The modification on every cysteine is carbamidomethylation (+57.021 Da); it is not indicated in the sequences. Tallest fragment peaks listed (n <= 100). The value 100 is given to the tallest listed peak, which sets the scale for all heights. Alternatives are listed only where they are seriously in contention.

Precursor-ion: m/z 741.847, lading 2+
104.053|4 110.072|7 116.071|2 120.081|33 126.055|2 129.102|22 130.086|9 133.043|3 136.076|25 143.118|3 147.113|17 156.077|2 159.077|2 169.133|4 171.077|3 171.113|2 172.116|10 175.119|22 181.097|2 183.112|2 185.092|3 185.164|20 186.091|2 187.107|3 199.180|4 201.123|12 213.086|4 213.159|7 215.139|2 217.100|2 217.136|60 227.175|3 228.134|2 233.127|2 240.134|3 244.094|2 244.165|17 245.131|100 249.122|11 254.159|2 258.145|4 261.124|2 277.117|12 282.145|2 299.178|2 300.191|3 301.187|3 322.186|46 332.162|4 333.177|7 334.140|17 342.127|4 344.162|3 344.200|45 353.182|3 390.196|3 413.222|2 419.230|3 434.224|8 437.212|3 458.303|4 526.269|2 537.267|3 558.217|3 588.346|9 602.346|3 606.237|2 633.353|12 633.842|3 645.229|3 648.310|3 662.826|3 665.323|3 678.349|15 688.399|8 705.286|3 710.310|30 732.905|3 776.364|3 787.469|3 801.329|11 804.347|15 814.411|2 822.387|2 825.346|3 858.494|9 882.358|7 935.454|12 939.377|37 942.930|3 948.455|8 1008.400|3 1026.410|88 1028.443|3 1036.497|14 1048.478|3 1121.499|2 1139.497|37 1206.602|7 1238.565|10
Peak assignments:
m/z 245.131: b2
m/z 1026.410: y10
m/z 217.136: a2
m/z 322.186: y2
m/z 344.200: b3
m/z 1139.497: y11
m/z 939.377: y9
m/z 120.081: imm F
m/z 710.310: y6
m/z 175.119: y1
m/z 185.164: internal LV-CO
m/z 201.123: internal IS
m/z 1238.565: y12
m/z 213.159: internal LV
m/z 882.358: y8
m/z 104.053: imm M
m/z 258.145: internal ISG
m/z 437.212: y3
m/z 300.191: internal VIS
m/z 240.134: internal ISG-H2O
m/z 1008.400: y10-H2O
m/z 183.112: internal IS-H2O
Candidates:
1. MLVISGGDGSEDFR | 0.99
Elemental formula: C62H99N17O23S; Monoisotopic mass: 1481.6820 Da; Matched intensity: 57%; Bond coverage: 9 of 13; Protein match: Rho guanine nucleotide exchange factor 17 (Arhgef17, Q80U35); Organism: Mus musculus; Order not shown by the fragments: M1-L2, G7-D8, G9-E11

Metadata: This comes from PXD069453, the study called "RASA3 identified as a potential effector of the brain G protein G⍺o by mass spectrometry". Organism(s): Mus musculus. Sample details: material: whole brain lysate immunoprecipitate; treatment: anti-Gαo IP, GDP; dose: 100 µM nucleotide; extract: gel plug in-gel tryptic digest. Digestion enzyme: trypsin. Spectrometer: Q Exactive Plus.